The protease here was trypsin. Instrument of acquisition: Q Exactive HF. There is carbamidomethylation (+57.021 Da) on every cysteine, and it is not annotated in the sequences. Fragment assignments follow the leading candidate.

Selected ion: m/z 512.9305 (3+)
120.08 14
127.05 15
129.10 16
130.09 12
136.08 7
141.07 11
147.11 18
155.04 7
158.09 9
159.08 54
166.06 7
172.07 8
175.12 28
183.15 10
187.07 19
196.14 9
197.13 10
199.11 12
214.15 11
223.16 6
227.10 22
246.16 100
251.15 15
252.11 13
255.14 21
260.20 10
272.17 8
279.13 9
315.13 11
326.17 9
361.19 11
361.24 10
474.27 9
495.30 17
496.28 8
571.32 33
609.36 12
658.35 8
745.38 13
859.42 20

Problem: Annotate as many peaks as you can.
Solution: y(1) at 175.12, y(2) at 246.16, y(4) at 474.27, y(5) at 571.32, y(6) at 658.35, y(7) at 745.38, y(8) at 859.42, b(2) at 187.07, b(3) at 315.13, y(1)-NH3 at 158.09, a(2) at 159.08, int IH-CO at 223.16, int IH at 251.15, int HN at 252.11, int PID at 326.17

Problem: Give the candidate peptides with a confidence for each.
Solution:
* DAQIIHNSSPIDAR - 0.99

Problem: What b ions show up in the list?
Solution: b2 and b3.

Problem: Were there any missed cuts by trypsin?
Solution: Zero.

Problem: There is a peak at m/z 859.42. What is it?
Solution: What appears at m/z 859.42 is y(8), namely the last 8 residues (NSSPIDAR), charge 1+.

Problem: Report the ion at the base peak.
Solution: mz=246.16; ion=y(2); description=the last 2 residues (AR), charge 1+